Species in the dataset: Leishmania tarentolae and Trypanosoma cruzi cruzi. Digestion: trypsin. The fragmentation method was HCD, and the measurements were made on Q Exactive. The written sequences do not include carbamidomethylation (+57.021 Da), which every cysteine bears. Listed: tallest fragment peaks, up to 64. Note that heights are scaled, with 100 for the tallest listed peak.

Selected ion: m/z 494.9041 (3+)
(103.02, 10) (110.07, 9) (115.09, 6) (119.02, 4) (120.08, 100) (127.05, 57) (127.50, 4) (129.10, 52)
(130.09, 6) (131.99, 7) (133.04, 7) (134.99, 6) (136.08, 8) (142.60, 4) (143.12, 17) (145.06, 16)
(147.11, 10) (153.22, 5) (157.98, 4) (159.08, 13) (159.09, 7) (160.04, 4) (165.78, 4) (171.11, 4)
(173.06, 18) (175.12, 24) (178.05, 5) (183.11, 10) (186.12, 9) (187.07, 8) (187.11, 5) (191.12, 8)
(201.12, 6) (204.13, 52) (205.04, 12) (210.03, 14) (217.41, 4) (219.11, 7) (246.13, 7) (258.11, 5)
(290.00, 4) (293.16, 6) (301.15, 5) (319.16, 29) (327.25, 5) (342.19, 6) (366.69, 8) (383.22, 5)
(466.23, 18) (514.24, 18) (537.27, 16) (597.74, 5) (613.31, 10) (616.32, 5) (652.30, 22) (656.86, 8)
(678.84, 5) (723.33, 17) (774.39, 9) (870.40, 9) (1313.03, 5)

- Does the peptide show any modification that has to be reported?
  None.

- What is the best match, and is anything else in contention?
  GDANRVFADAFDGK, 99%

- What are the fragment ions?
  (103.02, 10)[?] (110.07, 9)[?] (115.09, 6)[?] (119.02, 4)[?] (120.08, 100)[Imm-F] (127.05, 57)[?] (127.50, 4)[?] (129.10, 52)[y1-H2O]
(130.09, 6)[y1-NH3] (131.99, 7)[?] (133.04, 7)[?] (134.99, 6)[?] (136.08, 8)[?] (142.60, 4)[?] (143.12, 17)[?] (145.06, 16)[a2]
(147.11, 10)[y1] (153.22, 5)[?] (157.98, 4)[?] (159.08, 13)[int(DA-CO)] (159.09, 7)[?] (160.04, 4)[?] (165.78, 4)[?] (171.11, 4)[?]
(173.06, 18)[b2] (175.12, 24)[?] (178.05, 5)[?] (183.11, 10)[?] (186.12, 9)[y2-H2O] (187.07, 8)[int(DA)] (187.11, 5)[y2-NH3] (191.12, 8)[int(FA-CO)]
(201.12, 6)[?] (204.13, 52)[y2] (205.04, 12)[?] (210.03, 14)[?] (217.41, 4)[?] (219.11, 7)[int(FA)] (246.13, 7)[?] (258.11, 5)[int(ADA)]
(290.00, 4)[?] (293.16, 6)[?] (301.15, 5)[y3-H2O] (319.16, 29)[y3] (327.25, 5)[?] (342.19, 6)[int(ANR)] (366.69, 8)[?] (383.22, 5)[?]
(466.23, 18)[y4] (514.24, 18)[b5] (537.27, 16)[y5] (597.74, 5)[?] (613.31, 10)[b6] (616.32, 5)[?] (652.30, 22)[y6] (656.86, 8)[?]
(678.84, 5)[?] (723.33, 17)[y7] (774.39, 9)[?] (870.40, 9)[y8] (1313.03, 5)[?]

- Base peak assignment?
  Ion: Imm-F. m/z: 120.08. Corresponds to the immonium ion of phenylalanine.

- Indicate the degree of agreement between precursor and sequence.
  Referenced to the computed m/z of 494.9039, the error is +0.4 ppm.

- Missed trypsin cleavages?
  Yes; the enzyme missed 1, after R5.

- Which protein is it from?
  Dnaj-like protein (LtaPh_3011400, A0A640KMY6, Leishmania tarentolae), residues 213 to 226.